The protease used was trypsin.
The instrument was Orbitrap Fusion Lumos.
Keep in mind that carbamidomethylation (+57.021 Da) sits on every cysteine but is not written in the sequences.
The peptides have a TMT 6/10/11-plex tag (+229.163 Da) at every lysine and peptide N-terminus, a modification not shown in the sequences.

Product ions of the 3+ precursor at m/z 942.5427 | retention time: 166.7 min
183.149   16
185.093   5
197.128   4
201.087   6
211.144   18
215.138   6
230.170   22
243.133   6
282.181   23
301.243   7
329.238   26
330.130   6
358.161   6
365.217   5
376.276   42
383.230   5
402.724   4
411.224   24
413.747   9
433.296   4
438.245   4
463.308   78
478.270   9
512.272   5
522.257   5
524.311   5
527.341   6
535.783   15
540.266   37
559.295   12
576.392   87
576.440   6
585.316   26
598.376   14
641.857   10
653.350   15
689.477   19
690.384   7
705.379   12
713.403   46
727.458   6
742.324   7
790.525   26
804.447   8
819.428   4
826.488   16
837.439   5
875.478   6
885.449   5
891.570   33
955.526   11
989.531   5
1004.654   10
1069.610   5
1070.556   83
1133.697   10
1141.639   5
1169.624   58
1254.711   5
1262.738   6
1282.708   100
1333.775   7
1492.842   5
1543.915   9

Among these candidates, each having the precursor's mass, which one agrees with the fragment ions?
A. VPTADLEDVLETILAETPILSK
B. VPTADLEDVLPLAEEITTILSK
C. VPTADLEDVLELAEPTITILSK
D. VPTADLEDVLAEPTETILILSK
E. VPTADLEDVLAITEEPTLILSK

Option B. Matched b and y fragment ions: 14 for A, 21 for B, 16 for C, 14 for D and 14 for E.

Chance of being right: 0.99
Peaks accounted for: internal-LP-CO 183.149, internal-IT-H2O 197.128, internal-AE 201.087, internal-LP 211.144, internal-IT 215.138, tag ion 230.170, internal-LE 243.133, internal-PLA 282.181, a1 301.243, b1 329.238, internal-AEE 330.130, internal-DLE 358.161, y1 376.276, internal-PLAE 411.224, y2 463.308, b3 527.341, internal-PLAEE 540.266, y3 576.392, b4 598.376, internal-PLAEEI 653.350, y4 689.477, b5 713.403, y5 790.525, b6 826.488, y6 891.570, b7 955.526, y7 1004.654, b8 1070.556, y8 1133.697, y19-NH3²⁺ 1141.639, b9 1169.624, a10 1254.711, y9 1262.738, b10 1282.708, y10 1333.775, b12 1492.842, y12 1543.915